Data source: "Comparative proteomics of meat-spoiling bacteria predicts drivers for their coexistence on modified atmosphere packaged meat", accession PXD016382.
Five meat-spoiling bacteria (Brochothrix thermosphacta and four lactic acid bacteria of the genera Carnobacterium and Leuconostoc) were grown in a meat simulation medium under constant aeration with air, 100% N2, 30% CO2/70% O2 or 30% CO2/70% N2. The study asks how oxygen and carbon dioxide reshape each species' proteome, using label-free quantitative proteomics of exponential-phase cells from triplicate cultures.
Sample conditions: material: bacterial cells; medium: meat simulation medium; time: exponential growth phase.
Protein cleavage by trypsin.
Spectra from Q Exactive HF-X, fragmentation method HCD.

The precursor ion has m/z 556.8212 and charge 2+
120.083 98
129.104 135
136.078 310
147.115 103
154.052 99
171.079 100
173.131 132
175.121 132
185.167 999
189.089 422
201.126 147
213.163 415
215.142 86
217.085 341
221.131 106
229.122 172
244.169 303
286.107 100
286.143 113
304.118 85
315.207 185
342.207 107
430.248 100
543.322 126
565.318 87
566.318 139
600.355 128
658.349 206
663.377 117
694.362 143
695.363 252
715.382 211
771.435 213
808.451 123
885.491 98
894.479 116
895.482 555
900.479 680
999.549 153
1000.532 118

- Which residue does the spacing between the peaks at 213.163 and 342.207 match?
  A residue mass of 129.043, that of glutamate (E), matches the observed gap of 129.044.

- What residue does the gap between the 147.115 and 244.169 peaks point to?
  A residue mass of 97.053, that of proline (P), matches the observed gap of 97.054.

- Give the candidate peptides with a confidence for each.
  IVEIDVEAPK
Confidence: confident, 99%

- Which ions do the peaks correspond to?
  147.115: y1 +K
244.169: y2 +P
315.207: y3 +A
543.322: y5 +VE
658.349: y6 +D
771.435: y7 +I
900.479: y8 +E
999.549: y9 +V
213.163: b2 +IV
342.207: b3 +E
129.104: y1-H2O
185.167: a2
201.126: internal VE-CO
229.122: internal VE
Looks chimeric with: SESLENYIR [z=2] - y1 175.121, b2 217.085, b3 304.118, y4 565.318, y5 694.362, y7 894.479